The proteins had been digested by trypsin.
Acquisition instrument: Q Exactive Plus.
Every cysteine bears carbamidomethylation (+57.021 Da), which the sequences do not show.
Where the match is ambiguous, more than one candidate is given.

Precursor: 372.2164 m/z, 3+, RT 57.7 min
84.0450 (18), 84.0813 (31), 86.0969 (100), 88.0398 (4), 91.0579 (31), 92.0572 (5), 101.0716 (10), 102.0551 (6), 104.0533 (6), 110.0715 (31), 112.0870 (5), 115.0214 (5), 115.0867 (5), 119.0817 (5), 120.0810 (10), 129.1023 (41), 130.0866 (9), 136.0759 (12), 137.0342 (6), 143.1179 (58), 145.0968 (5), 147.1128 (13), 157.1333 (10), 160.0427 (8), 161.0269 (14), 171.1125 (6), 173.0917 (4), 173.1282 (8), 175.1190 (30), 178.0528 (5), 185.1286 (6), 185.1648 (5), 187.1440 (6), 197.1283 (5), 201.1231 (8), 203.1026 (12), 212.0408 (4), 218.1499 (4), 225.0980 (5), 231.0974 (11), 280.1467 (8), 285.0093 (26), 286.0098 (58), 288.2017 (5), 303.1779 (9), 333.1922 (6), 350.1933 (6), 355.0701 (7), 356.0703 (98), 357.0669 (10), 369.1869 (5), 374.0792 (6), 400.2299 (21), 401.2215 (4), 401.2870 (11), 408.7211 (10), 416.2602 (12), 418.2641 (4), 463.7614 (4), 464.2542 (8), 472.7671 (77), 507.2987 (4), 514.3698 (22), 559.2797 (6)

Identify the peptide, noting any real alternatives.
GLKREDIQR (prob. 0.99)

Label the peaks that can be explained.
86.10 immonium L/I, 472.77 y7²⁺, 143.12 a2, 84.08 immonium K-NH3, 175.12 y1, 84.05 immonium E-H2O, 416.26 y3, 408.72 y6²⁺, 101.07 immonium Q, 303.18 y2, 464.25 y7-NH3²⁺, 102.06 immonium E, 350.19 b6²⁺, 171.11 b2, 112.09 immonium R-NH3, 463.76 y7-H2O²⁺, 88.04 immonium D

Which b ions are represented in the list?
b2 and b6.

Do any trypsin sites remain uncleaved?
Cleavage did not occur after K3 and R4; the total is 2.

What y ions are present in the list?
y1, y2, y3, y6 and y7.